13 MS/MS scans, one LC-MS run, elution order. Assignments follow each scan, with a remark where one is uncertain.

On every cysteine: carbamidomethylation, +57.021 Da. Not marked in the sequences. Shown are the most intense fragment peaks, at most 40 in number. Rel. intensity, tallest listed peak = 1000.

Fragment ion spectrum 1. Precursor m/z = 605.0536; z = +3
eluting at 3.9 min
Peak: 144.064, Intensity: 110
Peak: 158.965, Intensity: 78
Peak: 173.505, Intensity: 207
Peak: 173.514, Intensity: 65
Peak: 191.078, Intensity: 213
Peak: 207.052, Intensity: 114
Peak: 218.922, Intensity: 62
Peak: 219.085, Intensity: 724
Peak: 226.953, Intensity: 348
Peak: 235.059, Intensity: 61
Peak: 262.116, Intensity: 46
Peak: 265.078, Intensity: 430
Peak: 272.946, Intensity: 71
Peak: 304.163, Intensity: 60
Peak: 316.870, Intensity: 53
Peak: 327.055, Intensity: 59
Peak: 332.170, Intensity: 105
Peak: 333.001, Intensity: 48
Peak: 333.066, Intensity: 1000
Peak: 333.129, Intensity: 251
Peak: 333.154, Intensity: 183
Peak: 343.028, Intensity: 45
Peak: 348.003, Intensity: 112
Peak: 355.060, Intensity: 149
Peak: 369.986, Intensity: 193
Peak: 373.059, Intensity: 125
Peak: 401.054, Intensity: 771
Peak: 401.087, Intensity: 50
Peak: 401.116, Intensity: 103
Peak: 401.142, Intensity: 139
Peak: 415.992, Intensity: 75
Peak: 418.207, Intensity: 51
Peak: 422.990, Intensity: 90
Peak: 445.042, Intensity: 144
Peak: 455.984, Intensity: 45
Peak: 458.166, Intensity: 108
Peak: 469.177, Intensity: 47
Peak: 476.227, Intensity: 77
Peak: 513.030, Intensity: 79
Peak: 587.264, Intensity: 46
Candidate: unassigned

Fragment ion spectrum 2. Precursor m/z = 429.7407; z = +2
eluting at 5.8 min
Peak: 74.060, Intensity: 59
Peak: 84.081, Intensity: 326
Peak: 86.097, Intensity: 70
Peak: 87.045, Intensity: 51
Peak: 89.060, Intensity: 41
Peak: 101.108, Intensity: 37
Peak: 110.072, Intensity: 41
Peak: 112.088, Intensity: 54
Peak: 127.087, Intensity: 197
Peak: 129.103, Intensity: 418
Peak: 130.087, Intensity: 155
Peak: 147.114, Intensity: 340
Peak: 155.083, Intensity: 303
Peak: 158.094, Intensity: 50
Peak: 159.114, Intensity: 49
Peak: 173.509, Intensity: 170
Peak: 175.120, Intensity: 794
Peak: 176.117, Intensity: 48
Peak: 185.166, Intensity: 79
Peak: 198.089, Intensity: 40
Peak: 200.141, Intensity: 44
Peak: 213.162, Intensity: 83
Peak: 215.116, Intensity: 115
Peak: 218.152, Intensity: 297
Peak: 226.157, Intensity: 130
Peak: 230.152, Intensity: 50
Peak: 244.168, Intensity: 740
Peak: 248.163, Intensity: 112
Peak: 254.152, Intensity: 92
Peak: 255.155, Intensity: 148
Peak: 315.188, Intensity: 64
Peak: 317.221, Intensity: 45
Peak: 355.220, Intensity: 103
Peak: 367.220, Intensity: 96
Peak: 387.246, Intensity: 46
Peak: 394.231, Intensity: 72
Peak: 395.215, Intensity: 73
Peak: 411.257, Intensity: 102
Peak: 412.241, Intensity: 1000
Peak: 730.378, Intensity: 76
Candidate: KGGPATAEK 90%
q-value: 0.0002 | Protein: 26S proteasome regulatory subunit 4 homolog (RPT2, P40327) | Position in protein: 37-45 | Stretches of unproven order: G2-E8
Ions assigned:
147.114 → y1
730.378 → y8
129.103 → y1-H2O
130.087 → y1-NH3
101.108 → a1
74.060 → imm(T)
84.081 → imm(K-NH3)

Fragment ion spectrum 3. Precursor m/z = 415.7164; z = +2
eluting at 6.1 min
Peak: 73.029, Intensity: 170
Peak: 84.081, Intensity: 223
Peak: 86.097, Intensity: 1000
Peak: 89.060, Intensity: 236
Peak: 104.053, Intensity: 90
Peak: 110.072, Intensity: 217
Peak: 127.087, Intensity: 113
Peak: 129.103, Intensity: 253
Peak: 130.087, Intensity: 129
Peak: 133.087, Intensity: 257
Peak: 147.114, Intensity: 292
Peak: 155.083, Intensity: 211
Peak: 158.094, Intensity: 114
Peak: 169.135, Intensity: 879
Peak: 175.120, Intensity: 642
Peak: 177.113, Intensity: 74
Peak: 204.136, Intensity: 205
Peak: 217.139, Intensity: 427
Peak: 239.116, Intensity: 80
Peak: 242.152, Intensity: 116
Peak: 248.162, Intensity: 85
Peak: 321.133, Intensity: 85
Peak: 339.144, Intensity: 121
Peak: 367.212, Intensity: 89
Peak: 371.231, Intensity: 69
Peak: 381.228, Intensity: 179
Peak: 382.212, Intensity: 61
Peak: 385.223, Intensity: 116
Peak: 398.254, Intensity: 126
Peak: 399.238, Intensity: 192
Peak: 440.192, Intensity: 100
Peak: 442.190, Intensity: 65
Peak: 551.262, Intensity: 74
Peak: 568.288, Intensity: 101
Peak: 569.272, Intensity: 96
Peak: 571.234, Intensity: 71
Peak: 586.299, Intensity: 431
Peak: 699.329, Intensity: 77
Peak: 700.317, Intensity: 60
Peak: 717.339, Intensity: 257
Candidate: LMSNHTK 99%
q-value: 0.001 | Protein: Mitochondrial GTP/GDP carrier protein 1 (GGC1, P38988) | Position in protein: 38-44 | Stretches of unproven order: S3-N4
Ions assigned:
147.114 → y1
248.162 → y2
385.223 → y3
586.299 → y5
717.339 → y6
129.103 → y1-H2O
130.087 → y1-NH3
367.212 → y3-H2O
568.288 → y5-H2O
569.272 → y5-NH3
699.329 → y6-H2O
700.317 → y6-NH3
217.139 → a2
239.116 → int. HT
321.133 → int. SNH-H2O
339.144 → int. SNH
440.192 → int. SNHT
84.081 → imm(K-NH3)
86.097 → imm(L/I)
104.053 → imm(M)
110.072 → imm(H)

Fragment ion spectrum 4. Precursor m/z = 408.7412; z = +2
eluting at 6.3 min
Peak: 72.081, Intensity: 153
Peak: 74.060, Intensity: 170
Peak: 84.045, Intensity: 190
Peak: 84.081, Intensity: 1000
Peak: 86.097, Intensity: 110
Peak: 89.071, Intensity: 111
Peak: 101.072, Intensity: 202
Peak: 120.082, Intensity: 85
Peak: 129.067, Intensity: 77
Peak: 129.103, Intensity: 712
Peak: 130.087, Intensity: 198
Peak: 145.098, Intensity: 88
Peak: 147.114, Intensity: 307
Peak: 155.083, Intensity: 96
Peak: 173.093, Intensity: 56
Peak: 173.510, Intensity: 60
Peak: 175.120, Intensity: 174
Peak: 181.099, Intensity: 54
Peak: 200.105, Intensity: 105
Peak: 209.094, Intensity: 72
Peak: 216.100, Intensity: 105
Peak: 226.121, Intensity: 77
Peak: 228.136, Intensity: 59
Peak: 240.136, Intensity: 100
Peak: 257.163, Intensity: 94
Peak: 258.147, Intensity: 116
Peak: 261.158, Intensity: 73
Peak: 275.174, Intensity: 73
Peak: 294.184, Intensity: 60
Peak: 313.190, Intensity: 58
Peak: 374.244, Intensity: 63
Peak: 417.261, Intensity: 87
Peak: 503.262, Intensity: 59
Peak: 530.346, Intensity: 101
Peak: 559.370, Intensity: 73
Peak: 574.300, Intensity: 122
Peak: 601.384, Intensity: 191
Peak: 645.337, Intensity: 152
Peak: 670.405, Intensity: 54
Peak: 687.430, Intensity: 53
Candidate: TNALNKR 99%
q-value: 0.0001 | Stretches of unproven order: T1-N2, N5-K6
Ions assigned:
175.120 → y1
417.261 → y3
530.346 → y4
601.384 → y5
216.100 → b2
257.163 → y4-NH3^2
74.060 → a1
84.081 → imm(K-NH3)
86.097 → imm(L/I)

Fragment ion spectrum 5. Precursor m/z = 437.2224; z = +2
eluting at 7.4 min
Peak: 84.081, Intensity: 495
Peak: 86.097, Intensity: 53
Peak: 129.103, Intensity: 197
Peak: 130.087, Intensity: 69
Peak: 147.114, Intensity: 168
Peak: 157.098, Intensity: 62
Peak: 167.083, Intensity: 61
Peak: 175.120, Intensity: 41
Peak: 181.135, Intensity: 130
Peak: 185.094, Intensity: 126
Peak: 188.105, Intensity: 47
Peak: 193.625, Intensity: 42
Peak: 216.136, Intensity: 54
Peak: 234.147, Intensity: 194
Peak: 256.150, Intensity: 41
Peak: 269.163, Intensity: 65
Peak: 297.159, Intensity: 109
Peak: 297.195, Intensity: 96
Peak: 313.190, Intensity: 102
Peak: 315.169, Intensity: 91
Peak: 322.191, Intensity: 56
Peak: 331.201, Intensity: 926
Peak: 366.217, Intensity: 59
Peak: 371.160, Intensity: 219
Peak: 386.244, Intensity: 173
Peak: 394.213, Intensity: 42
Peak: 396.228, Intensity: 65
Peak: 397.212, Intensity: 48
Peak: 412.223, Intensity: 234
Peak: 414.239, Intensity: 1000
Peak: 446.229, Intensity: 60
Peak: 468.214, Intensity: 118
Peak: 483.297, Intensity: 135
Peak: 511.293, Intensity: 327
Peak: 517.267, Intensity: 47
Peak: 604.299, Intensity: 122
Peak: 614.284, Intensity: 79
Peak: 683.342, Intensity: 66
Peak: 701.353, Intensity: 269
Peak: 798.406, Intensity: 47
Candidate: NTPDVEAK 60%
Ions assigned:
147.114 → y1
129.103 → y1-H2O
130.087 → y1-NH3
188.105 → a2
84.081 → imm(K-NH3)

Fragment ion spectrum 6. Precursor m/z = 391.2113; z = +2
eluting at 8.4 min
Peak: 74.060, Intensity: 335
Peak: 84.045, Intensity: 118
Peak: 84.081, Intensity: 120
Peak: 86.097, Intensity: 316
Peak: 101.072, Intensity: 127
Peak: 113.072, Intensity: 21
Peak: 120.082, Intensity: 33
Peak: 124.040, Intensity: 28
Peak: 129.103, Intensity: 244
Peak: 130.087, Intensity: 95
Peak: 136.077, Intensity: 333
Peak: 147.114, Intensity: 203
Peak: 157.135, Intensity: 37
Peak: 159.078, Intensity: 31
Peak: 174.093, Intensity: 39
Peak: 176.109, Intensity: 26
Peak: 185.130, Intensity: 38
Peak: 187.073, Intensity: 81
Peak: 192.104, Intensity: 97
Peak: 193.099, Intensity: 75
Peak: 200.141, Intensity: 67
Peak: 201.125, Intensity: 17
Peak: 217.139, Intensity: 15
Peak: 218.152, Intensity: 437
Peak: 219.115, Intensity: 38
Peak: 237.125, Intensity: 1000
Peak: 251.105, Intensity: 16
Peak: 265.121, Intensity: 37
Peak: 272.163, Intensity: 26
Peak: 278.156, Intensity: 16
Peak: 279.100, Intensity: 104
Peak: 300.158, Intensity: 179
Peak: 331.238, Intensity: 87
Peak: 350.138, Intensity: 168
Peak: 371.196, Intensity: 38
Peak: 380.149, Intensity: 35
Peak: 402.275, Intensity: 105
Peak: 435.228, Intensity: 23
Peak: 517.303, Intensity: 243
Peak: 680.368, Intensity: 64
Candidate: TYDAIAK 99%
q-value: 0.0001 | Protein: Glycerol-1-phosphate phosphohydrolase 1 (GPP1, P41277) | Position in protein: 58-64 | Stretches of unproven order: none
Ions assigned:
147.114 → y1
218.152 → y2
331.238 → y3
402.275 → y4
517.303 → y5
680.368 → y6
265.121 → b2
380.149 → b3
129.103 → y1-H2O
130.087 → y1-NH3
200.141 → y2-H2O
201.125 → y2-NH3
74.060 → a1
237.125 → a2
157.135 → int. AI-CO
159.078 → int. DA-CO
185.130 → int. AI
187.073 → int. DA
251.105 → int. YD-CO
279.100 → int. YD
300.158 → int. DAI
350.138 → int. YDA
371.196 → int. DAIA
84.081 → imm(K-NH3)
86.097 → imm(L/I)
136.077 → imm(Y)

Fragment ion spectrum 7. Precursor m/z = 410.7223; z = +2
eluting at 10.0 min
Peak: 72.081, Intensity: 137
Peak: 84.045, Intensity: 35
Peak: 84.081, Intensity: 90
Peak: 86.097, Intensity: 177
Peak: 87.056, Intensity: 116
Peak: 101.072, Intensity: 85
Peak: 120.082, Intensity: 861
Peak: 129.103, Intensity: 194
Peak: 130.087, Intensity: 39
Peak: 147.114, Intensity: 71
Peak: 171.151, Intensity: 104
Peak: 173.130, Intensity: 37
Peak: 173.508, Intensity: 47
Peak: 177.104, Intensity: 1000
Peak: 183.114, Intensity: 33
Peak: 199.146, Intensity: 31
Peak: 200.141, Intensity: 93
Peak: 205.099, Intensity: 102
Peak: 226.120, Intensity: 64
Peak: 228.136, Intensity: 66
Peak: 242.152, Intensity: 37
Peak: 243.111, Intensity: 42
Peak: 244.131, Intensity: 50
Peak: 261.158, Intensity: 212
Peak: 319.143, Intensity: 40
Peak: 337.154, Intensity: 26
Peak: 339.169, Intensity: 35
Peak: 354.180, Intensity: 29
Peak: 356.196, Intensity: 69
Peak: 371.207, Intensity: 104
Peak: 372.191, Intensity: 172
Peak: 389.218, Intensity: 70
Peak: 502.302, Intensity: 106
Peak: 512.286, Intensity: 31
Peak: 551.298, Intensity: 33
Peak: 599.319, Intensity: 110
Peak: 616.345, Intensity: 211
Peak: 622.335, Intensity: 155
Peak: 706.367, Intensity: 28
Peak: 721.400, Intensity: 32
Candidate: GFNLQNK 99%
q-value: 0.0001 | Protein: 2-isopropylmalate synthase (LEU4, P06208) | Position in protein: 376-382 | Stretches of unproven order: G1-F2
Ions assigned:
147.114 → y1
261.158 → y2
389.218 → y3
502.302 → y4
616.345 → y5
205.099 → b2
319.143 → b3
129.103 → y1-H2O
130.087 → y1-NH3
244.131 → y2-NH3
371.207 → y3-H2O
372.191 → y3-NH3
599.319 → y5-NH3
177.104 → a2
200.141 → int. NL-CO
228.136 → int. NL
242.152 → int. LQ
243.111 → int. QN
356.196 → int. NLQ
84.045 → imm(Q-NH3)
84.081 → imm(K-NH3)
86.097 → imm(L/I)
87.056 → imm(N)
101.072 → imm(Q)
120.082 → imm(F)

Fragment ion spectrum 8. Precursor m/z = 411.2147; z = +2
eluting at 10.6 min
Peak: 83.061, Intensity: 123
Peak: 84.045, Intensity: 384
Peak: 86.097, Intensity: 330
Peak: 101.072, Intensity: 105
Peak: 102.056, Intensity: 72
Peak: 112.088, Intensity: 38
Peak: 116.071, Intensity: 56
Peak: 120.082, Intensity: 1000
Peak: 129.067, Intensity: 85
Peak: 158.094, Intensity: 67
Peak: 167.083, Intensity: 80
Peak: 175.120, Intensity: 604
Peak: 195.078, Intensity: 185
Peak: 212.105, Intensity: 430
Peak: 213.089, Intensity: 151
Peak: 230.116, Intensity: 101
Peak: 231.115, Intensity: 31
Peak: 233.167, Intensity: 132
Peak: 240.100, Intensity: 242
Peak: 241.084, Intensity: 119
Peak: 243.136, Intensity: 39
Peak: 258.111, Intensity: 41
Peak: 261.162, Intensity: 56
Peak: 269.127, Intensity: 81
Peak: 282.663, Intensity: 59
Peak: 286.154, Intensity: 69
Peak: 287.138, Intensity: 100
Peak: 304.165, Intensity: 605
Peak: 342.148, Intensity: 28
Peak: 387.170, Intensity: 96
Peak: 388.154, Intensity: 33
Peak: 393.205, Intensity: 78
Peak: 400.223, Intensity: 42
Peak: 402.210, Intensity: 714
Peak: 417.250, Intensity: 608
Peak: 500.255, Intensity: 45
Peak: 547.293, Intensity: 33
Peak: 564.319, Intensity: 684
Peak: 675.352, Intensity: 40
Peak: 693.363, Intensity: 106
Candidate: DPSALYR 85%
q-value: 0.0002 | Protein: Ribosome biogenesis protein UTP30 (UTP30, P36144) | Position in protein: 78-84 | Stretches of unproven order: D1-P2, S3-Y6
Ions assigned:
175.120 → y1
213.089 → b2
158.094 → y1-NH3
195.078 → b2-H2O
402.210 → prec-H2O^2
86.097 → imm(L/I)
112.088 → imm(R-NH3)

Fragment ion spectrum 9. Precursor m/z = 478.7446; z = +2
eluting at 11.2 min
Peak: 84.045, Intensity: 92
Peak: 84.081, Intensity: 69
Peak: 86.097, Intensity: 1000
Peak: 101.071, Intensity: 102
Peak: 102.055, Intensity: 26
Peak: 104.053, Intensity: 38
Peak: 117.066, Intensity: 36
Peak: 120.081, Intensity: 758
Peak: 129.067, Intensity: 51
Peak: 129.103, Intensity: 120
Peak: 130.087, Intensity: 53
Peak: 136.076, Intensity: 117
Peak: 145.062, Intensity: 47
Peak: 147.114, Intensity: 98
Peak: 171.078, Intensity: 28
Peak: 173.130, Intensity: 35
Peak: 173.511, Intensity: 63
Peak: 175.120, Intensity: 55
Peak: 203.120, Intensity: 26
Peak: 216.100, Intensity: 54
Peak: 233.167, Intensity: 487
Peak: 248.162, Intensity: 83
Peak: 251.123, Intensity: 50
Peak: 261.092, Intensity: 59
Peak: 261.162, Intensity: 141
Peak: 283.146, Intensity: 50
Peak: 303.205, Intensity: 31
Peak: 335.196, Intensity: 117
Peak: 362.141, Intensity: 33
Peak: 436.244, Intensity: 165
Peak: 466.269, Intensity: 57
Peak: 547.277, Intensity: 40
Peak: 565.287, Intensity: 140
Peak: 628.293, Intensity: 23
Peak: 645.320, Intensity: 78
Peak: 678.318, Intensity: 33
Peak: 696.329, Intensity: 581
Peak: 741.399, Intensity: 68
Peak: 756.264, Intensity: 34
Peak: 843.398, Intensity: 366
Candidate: IFMETSTK 99%
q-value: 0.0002 | Protein: GTP-binding protein YPT6 (YPT6, Q99260) | Position in protein: 150-157 | Stretches of unproven order: none
Ions assigned:
147.114 → y1
248.162 → y2
335.196 → y3
436.244 → y4
565.287 → y5
283.146 → y5^2
696.329 → y6
843.398 → y7
261.162 → b2
129.103 → y1-H2O
130.087 → y1-NH3
547.277 → y5-H2O
678.318 → y6-H2O
233.167 → a2
261.092 → int. ME
362.141 → int. MET
84.045 → imm(E-H2O)
84.081 → imm(K-NH3)
86.097 → imm(L/I)
102.055 → imm(E)
104.053 → imm(M)
120.081 → imm(F)

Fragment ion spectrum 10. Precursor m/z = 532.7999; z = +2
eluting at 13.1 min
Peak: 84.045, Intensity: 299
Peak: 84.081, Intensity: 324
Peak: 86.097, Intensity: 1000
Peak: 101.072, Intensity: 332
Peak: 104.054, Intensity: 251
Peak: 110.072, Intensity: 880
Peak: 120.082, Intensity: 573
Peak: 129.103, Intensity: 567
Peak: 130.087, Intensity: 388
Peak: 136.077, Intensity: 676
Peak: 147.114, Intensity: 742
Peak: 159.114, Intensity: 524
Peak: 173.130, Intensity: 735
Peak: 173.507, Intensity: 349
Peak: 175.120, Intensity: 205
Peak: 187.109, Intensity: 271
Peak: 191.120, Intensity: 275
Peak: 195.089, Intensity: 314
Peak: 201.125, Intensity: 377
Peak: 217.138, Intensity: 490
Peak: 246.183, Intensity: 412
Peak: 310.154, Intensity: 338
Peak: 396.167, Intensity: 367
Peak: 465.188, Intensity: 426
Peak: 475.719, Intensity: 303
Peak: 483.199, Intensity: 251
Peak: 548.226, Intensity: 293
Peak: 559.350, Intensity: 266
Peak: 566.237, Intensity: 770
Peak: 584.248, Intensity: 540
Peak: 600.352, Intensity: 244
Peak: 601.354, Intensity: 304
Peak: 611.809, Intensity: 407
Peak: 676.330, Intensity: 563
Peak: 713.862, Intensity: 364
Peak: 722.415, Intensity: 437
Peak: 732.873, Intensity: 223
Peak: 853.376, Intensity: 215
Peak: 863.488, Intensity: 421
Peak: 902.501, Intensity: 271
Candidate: none found

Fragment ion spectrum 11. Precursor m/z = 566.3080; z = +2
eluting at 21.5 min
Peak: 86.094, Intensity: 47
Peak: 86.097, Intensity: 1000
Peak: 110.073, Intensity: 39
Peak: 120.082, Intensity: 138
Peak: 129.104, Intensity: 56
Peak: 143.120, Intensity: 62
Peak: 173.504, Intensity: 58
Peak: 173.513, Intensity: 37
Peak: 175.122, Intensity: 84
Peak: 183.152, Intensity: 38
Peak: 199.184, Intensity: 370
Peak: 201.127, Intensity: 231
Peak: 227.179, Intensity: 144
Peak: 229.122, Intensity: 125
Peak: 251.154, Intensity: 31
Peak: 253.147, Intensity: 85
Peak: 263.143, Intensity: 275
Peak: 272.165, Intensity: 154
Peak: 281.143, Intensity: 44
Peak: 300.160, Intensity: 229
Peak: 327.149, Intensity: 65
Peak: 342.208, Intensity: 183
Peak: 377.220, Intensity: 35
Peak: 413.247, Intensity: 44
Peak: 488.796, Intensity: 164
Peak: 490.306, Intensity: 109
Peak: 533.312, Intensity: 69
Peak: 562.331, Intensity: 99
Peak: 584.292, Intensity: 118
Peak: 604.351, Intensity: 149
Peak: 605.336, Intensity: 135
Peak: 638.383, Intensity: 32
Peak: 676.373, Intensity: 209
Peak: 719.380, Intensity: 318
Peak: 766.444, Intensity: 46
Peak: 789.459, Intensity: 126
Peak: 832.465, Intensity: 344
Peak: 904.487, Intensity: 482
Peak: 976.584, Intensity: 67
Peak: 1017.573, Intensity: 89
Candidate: (+42.01)-SGIIDASSALR 99%
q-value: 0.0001 | Protein: Cell division control protein 11 (CDC11, P32458) | Position in protein: 2-12 | Stretches of unproven order: S1-I3, S7-L10
Ions assigned:
175.122 → y1
533.312 → y5
604.351 → y6
719.380 → y7
832.465 → y8
300.160 → b3
413.247 → b4
272.165 → a3
201.127 → int. ID-CO
229.122 → int. ID
86.097 → imm(L/I)
Another precursor seems to contribute: ILDLADITTR/2 at m/z 565.83, with b2 227.179, b3 342.208, y3 377.220, y4 490.306, y5 605.336, y6 676.373, y7 789.459, y8 904.487, y9 1017.573

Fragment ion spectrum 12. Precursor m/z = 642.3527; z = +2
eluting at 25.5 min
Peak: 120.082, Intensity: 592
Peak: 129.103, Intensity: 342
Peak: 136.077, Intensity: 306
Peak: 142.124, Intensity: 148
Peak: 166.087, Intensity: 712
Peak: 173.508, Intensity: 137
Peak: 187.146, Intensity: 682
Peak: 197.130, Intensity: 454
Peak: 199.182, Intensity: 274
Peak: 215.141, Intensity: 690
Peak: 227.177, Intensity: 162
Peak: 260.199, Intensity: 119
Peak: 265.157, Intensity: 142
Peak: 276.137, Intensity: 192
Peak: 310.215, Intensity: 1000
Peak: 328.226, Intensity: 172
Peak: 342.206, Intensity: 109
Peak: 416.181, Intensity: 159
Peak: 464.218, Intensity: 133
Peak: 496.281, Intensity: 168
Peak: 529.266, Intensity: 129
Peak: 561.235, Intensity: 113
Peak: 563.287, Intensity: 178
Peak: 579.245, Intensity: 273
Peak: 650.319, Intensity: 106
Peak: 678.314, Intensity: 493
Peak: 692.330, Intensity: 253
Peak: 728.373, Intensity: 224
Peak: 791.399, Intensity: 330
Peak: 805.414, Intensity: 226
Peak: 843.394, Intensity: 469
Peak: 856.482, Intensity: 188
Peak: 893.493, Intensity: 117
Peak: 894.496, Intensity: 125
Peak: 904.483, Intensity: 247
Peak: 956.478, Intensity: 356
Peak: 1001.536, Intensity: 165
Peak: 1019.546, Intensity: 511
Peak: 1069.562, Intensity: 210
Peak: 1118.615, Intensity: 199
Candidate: unidentified

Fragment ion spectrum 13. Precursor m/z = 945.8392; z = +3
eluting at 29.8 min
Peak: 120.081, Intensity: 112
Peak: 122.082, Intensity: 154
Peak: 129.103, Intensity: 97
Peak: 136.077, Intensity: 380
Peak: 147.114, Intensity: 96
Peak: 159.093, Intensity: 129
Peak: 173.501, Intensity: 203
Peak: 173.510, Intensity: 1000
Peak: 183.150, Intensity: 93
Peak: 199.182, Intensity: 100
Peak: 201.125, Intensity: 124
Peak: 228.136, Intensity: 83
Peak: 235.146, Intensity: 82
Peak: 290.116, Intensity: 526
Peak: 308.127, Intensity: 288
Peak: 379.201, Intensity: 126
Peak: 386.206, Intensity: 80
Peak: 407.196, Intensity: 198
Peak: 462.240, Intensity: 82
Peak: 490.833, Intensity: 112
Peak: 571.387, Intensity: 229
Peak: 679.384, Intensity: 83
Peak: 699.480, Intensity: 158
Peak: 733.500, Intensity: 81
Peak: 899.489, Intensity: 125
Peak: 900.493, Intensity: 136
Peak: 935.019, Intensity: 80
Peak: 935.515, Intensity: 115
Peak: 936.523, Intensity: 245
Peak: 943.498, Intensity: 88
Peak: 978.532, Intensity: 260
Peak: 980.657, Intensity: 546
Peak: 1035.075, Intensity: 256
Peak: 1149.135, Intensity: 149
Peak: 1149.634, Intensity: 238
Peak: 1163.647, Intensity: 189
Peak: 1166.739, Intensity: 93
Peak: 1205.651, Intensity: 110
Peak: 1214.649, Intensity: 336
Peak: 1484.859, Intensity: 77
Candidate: none found

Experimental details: The sample was taken from Saccharomyces cerevisiae. Yeast OrthoRep populations carrying the Arabidopsis methionine synthases AtMS1 or AtMS2 were continuously evolved under rising selenomethionine in methionine-free medium. Label-free untargeted proteomics compared evolved with unevolved (starter) populations of each enzyme to assess target enzyme abundance and host methionine metabolic adaptation. Experimental condition: method: nano C18 LC, Orbitrap Fusion DDA, label-free. Proteins were proteolysed with trypsin. Fragmentation by HCD.